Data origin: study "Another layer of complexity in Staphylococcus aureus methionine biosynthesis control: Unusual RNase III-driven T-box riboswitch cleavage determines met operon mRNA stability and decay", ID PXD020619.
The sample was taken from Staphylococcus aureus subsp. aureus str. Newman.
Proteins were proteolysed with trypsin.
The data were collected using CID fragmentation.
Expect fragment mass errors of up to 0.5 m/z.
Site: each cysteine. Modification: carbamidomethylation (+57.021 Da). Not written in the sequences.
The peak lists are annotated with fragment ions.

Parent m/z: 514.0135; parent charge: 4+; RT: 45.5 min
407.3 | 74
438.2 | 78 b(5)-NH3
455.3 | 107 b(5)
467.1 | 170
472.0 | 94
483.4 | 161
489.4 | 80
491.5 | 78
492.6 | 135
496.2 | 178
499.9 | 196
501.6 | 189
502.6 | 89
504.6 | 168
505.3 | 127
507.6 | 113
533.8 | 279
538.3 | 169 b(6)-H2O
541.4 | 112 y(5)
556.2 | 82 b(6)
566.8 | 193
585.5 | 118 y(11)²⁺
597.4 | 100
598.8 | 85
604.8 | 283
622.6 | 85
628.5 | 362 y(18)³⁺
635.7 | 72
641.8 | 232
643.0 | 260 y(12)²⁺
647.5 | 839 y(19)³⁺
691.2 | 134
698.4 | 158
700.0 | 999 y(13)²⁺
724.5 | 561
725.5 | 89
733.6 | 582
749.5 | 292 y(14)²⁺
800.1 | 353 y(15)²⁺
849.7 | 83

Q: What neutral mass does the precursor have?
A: (m/z − 1.00728) × 4 = 2052.025 Da.

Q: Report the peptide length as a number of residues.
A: Number of residues: 20.

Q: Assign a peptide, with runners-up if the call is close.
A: LGANVTVNDGKDLSQDAHAK
Conf.: high

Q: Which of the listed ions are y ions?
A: y5, y11, y12, y13, y14, y15, y18 and y19.

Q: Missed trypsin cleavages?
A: 1; cleavage was missed after K11.

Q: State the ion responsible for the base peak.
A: m/z 700.0 is assigned as y(13)²⁺, that is, the last 13 residues (NDGKDLSQDAHAK), charge 2+.